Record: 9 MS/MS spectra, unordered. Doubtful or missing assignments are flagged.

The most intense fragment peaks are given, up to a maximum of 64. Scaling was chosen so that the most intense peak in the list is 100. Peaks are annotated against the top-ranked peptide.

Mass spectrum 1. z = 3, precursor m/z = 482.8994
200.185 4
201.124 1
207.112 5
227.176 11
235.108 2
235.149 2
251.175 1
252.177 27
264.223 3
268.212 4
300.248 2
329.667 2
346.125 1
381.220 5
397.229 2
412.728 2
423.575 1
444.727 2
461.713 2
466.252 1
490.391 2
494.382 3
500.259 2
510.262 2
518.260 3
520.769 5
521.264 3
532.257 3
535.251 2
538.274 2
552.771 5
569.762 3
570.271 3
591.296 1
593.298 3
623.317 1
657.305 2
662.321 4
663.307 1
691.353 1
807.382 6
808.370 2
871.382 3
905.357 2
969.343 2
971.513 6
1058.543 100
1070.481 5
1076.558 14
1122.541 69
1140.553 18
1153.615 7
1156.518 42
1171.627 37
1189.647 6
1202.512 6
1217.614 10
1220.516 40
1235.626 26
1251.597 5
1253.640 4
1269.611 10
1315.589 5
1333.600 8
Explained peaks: 252.177 -> y2 +AR[+6.0201], 381.220 -> y3 +E, 510.262 -> y4 +E, 657.305 -> y5 +M[+15.9949], 1220.516 -> y9, 1333.600 -> y10 +L, 227.176 -> b2 +LL, 235.149 -> y2-NH3, 593.298 -> y5-CH4SO, 444.727 -> y7-H3PO4++, 518.260 -> y8-H3PO4++, 1122.541 -> y9-H3PO4, 1156.518 -> y9-CH4SO, 1202.512 -> y9-H2O, 1235.626 -> y10-H3PO4, 1269.611 -> y10-CH4SO, 1315.589 -> y10-H2O, 397.229 -> internal SFR[+6.0201]
Top hit: LLSFR[+6.0201]S[+79.9663]M[+15.9949]EEAR[+6.0201]
Confidence: very strong
From protein: Zinc finger ZZ-type and EF-hand domain-containing protein 1 (ZZEF1, O43149); Stretches of unproven order: S3-S6, A10-R11

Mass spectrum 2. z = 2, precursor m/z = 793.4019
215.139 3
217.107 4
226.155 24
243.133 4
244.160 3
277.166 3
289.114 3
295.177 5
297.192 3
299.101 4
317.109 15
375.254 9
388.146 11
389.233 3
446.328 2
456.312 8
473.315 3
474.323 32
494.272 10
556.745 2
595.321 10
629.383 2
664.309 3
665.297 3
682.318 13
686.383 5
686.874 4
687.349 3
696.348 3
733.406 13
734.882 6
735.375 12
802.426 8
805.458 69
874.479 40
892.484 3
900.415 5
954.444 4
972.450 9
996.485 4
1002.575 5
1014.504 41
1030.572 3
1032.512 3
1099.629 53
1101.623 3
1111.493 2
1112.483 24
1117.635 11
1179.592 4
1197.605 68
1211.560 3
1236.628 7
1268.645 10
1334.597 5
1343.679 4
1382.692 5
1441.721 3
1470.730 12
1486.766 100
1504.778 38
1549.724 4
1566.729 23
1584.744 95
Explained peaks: 733.406 -> y6, 900.415 -> y7 +S[+79.9663], 1112.483 -> y9 +PD, 556.745 -> y9++, 1211.560 -> y10 +V, 1343.679 -> y11 +K[+4.0251], 243.133 -> b2 +LE, 375.254 -> b3 +K[+4.0251], 474.323 -> b4 +V, 802.426 -> y7-H3PO4, 1014.504 -> y9-H3PO4, 456.312 -> b4-H2O, 215.139 -> a2, 446.328 -> a4
Top hit: LEK[+4.0251]VPDS[+79.9663]PENELK[+4.0251]
Confidence: moderate

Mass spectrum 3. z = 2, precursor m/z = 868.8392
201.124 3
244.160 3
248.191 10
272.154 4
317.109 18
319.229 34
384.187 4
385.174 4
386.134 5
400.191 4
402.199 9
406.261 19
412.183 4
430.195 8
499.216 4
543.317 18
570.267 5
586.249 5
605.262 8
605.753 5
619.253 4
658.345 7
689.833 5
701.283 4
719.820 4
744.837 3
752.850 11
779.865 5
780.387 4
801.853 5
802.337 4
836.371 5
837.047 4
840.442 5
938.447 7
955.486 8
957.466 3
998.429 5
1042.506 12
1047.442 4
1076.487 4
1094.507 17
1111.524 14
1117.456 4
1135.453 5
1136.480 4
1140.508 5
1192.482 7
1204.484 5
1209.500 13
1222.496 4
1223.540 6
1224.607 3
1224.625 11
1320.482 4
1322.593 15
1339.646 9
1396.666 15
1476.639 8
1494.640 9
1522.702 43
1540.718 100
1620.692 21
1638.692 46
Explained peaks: 319.229 -> y3 +PAK[+4.0251], 406.261 -> y4 +S, 543.317 -> y5 +H, 658.345 -> y6 +D, 1140.508 -> y10, 317.109 -> b4, 430.195 -> b5 +I, 840.442 -> y8-H3PO4, 955.486 -> y9-H3PO4, 1042.506 -> y10-H3PO4, 1209.500 -> y11-H3PO4, 605.262 -> y11-H3PO4++, 1322.593 -> y12-H3PO4, 1494.640 -> y14-H3PO4, 412.183 -> b5-H2O, 499.216 -> b6-H3PO4, 586.249 -> b7-H3PO4, 701.283 -> b8-H3PO4, 1320.482 -> b13-H3PO4, 402.199 -> a5
Top hit: GSGDIS[+79.9663]SDS[+79.9663]IDHSPAK[+4.0251]
Confidence: strong
From protein: Histone-lysine N-methyltransferase SUV39H2 (SUV39H2, Q9H5I1); Stretches of unproven order: G1-D4, S7-I10, P14-K16

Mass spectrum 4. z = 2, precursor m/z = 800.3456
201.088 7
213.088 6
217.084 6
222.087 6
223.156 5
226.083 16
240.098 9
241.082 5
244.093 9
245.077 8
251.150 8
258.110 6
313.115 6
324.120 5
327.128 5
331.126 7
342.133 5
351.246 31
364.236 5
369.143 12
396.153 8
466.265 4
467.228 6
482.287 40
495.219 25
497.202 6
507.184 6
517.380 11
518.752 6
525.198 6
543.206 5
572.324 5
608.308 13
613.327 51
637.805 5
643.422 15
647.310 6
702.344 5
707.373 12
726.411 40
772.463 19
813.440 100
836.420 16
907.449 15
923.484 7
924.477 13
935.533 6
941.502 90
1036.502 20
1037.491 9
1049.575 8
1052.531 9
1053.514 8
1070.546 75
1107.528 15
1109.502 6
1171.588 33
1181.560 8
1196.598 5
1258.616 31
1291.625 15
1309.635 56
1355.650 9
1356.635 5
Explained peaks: 351.246 -> y3 +GLR[+6.0201], 482.287 -> y4 +M, 613.327 -> y5 +M, 726.411 -> y6 +L, 813.440 -> y7 +S, 941.502 -> y8 +Q, 1070.546 -> y9 +E, 1171.588 -> y10 +T, 1258.616 -> y11 +S, 923.484 -> y8-H2O, 924.477 -> y8-NH3, 1052.531 -> y9-H2O, 1053.514 -> y9-NH3, 244.093 -> b3-H3PO4, 331.126 -> b4-H3PO4, 240.098 -> internal EQ-H2O, 258.110 -> internal EQ
Top hit: SS[+79.9663]SSTEQSLMMGLR[+6.0201]
Confidence: weak
Competing matches: SSS[+79.9663]STEQSLMMGLR[+6.0201], very weak; S[+79.9663]SSSTEQSLMMGLR[+6.0201], very weak
The site of the modification is ambiguous.
From protein: Zinc finger protein 687 (ZNF687, Q8N1G0)

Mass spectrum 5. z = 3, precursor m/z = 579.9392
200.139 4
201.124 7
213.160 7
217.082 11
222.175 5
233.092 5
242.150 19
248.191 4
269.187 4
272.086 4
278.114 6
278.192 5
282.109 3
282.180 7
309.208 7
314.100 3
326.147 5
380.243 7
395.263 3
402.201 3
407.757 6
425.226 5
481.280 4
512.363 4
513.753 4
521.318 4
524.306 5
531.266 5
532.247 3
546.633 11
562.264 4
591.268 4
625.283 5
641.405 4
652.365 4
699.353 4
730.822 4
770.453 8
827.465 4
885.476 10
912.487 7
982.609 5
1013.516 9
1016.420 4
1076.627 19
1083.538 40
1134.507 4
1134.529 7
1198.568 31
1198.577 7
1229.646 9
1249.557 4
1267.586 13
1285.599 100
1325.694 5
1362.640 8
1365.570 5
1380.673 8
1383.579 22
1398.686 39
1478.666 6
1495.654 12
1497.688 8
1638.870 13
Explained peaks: 222.175 -> y2 +AK[+4.0251], 309.208 -> y3 +S, 380.243 -> y4 +A, 512.363 -> y5 +K[+4.0251], 641.405 -> y6 +E, 770.453 -> y7 +E, 885.476 -> y8 +D, 591.268 -> y10++ +S[+79.9663]E, 1383.579 -> y12 +SD, 242.150 -> b3 +AAV, 1083.538 -> y10-H3PO4, 1198.568 -> y11-H3PO4, 1285.599 -> y12-H3PO4, 1365.570 -> y12-H2O, 1398.686 -> y13-H3PO4, 1478.666 -> y13-H2O, 201.124 -> internal LS, 213.160 -> internal VL
Top hit: AAVLSDS[+79.9663]EDEEK[+4.0251]ASAK[+4.0251]
Confidence: very strong
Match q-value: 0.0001; From protein: Protein IWS1 homolog (IWS1, Q96ST2); Stretches of unproven order: A1-V3, S5-D6, S7-E8, A15-K16

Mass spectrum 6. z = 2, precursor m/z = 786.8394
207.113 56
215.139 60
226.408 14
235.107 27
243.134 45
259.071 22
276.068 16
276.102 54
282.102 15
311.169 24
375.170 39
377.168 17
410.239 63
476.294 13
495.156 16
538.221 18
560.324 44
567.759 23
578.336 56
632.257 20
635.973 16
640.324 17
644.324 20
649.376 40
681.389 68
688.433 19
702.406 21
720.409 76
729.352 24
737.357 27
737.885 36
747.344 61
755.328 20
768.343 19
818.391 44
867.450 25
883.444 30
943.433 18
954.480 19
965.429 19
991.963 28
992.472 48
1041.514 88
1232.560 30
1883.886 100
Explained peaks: 747.344 -> y6, 818.391 -> y7 +A, 965.429 -> y8 +M[+15.9949], 243.134 -> b2 +LE, 578.336 -> y5-H3PO4, 649.376 -> y6-H3PO4, 729.352 -> y6-H2O, 720.409 -> y7-H3PO4, 867.450 -> y8-H3PO4, 1232.560 -> y11-H3PO4, 215.139 -> a2
Top hit: LESDYM[+15.9949]AASS[+79.9663]QLR[+6.0201]
Confidence: moderate
Competing matches: LESDYM[+15.9949]AAS[+79.9663]SQLR[+6.0201], very weak
The site of the modification is ambiguous.
From protein: Structural maintenance of chromosomes protein 5 (SMC5, Q8IY18)

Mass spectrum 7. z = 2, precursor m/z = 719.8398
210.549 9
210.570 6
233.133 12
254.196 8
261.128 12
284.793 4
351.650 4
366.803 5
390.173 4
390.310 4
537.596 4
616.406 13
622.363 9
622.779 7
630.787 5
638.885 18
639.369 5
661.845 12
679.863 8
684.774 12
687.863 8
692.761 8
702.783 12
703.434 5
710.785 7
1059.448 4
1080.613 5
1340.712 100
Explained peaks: -
Top hit: none found

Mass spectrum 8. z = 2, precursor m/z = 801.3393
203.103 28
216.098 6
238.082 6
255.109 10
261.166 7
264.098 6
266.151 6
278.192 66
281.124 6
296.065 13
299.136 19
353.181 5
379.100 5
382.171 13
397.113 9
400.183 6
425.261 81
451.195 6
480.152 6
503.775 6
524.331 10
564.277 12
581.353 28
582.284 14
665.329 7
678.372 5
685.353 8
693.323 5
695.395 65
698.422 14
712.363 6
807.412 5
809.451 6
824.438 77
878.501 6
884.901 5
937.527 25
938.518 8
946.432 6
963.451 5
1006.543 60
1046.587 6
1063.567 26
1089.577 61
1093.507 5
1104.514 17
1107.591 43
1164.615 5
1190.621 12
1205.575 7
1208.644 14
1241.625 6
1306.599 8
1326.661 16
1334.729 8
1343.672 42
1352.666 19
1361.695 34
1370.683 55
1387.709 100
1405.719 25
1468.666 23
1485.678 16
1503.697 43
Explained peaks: 278.192 -> y2 +PR[+6.0201], 425.261 -> y3 +F, 524.331 -> y4 +V, 581.353 -> y5 +G, 695.395 -> y6 +N, 824.438 -> y7 +E, 937.527 -> y8 +L, 1104.514 -> y9 +S[+79.9663], 1205.575 -> y10 +T, 296.065 -> b2 +S[+79.9663]Q, 397.113 -> b3 +T, 261.166 -> y2-NH3, 678.372 -> y6-NH3, 807.412 -> y7-NH3, 1006.543 -> y9-H3PO4, 503.775 -> y9-H3PO4++, 1107.591 -> y10-H3PO4, 1208.644 -> y11-H3PO4, 299.136 -> b3-H3PO4, 379.100 -> b3-H2O, 400.183 -> b4-H3PO4, 480.152 -> b4-H2O, 203.103 -> internal TT
Top hit: S[+79.9663]QTTS[+79.9663]LENGVFPR[+6.0201]
Confidence: very strong
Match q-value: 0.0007; From protein: Folliculin-interacting protein 1 (FNIP1, Q8TF40); Stretches of unproven order: S1-Q2, P12-R13

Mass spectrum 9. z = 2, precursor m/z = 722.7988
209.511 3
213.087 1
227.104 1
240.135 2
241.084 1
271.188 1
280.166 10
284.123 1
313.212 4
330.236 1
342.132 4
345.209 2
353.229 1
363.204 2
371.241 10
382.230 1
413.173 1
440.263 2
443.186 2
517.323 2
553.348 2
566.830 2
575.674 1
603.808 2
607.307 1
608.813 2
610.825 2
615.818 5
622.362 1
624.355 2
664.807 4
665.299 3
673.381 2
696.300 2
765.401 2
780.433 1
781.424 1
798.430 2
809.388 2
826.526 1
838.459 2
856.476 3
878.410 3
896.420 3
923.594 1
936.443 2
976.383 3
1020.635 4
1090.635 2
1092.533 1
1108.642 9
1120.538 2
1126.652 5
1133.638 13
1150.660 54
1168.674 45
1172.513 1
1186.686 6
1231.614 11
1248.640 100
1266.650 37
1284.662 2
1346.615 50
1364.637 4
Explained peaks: -
Top hit: unknown

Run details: Source organism: Homo sapiens. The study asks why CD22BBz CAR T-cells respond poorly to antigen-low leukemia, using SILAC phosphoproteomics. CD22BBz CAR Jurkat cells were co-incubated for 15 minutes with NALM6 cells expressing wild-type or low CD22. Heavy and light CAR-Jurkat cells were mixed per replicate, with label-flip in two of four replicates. SDS/TCEP lysis, SP3 digestion with Lys-C/trypsin, TiO2 then Fe-NTA phosphopeptide enrichment, high-pH C18 fractionation into 12 concatenated fractions; SILAC (light/medium/heavy) analysed on Q Exactive HF-X. The proteins had been digested by trypsin. The mass spectrometer was Q Exactive HF-X. Peaks come from MaxQuant's processed lists, in which most multiply charged fragments are given as 1+.